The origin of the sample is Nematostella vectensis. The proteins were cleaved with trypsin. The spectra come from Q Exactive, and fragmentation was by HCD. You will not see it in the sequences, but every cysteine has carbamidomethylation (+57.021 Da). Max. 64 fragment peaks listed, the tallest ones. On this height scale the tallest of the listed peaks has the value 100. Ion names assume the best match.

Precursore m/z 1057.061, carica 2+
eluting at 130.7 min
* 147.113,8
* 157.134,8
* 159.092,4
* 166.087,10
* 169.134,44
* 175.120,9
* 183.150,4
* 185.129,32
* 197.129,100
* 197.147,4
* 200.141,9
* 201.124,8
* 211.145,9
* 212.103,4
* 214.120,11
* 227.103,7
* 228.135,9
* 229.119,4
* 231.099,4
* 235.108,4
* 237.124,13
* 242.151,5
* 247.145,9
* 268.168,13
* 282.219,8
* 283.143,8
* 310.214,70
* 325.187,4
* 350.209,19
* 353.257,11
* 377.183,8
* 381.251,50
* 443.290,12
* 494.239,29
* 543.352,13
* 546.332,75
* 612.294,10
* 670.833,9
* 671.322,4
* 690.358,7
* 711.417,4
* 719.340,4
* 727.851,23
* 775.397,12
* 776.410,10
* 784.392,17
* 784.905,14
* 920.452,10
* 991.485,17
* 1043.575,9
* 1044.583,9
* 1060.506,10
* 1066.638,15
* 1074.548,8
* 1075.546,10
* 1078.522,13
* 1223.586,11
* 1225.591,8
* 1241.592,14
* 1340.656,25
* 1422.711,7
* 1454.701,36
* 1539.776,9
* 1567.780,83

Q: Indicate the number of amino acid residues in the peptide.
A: 19 residues.

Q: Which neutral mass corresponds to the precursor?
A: Applying (m/z − 1.00728) × 2 yields 2112.107 Da.

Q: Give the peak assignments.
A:
166.09 y1
237.12 y2
350.21 y3
546.33 y5
229.12 b2
494.24 b4
690.36 b6
920.45 b8
991.49 b9
1078.52 b10
1241.59 b11
1340.66 b12
670.83 b12++
1454.70 b13
727.85 b13++
1567.78 b14
784.39 b14++
1060.51 b10-H2O
1223.59 b11-H2O
612.29 b11-H2O++
719.34 b13-NH3++
775.40 b14-H2O++
201.12 a2
157.13 internal IA-CO
169.13 internal PV-CO
183.15 internal IP-CO
185.13 internal IA
197.13 internal PV
200.14 internal NI-CO
211.15 internal IP
214.12 internal VN
228.14 internal NI
231.10 internal TE
310.21 internal IPV
325.19 internal QPV
377.18 internal YVN
381.25 internal PVIA

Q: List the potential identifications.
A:
1) IDHQPVTEASYVNIPVIAF, almost certain

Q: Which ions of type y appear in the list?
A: y1, y2, y3 and y5.

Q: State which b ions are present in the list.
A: b2, b4, b6, b8, b9, b10, b11, b12, b13 and b14.

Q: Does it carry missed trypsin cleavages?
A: Missed cleavages: none.

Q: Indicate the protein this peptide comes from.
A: Small ribosomal subunit protein uS2 (v1g198553, A7RKS5), residues 129 to 147.